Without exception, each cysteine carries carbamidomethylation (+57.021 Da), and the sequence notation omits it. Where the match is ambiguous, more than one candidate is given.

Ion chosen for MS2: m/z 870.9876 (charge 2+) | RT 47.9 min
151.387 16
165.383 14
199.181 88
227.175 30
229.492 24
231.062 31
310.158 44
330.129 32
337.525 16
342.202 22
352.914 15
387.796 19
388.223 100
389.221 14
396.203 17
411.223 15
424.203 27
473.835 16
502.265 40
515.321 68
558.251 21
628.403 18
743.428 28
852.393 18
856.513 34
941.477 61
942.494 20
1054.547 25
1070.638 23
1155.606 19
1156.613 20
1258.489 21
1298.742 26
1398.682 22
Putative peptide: N(+0.98)DVLDLTLIDLPGLTK - highly likely, 95%
Modified residues: deamidation on N1 | Monoisotopic mass: 1739.9557 Da | Mass error: +2.8 ppm | Cleavages seen: 9 of 15 | Order not shown by the fragments: N1-D2, T7-L8, P12-K16
Assigned peaks: 515.321 (y5); 628.403 (y6 +L); 743.428 (y7 +D); 856.513 (y8 +I); 1070.638 (y10 +TL); 1298.742 (y12 +DL); 231.062 (b2 +N(+0.98)D); 330.129 (b3 +V); 558.251 (b5 +LD); 342.202 (internal LDL)

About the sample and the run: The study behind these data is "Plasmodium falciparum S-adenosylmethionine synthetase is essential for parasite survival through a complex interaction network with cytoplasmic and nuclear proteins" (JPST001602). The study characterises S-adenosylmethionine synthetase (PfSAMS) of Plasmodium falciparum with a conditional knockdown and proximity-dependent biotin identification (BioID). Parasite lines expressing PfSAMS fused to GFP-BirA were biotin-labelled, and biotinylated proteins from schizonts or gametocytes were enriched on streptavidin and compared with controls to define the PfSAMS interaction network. Experimental condition: organism: Plasmodium falciparum; strain: NF54; extract: streptavidin pull-down of biotinylated proteins; method: nanoLC-MS/MS Orbitrap Exploris 480 DDA positive mode. The protease used was trypsin. Ions fragmented via HCD.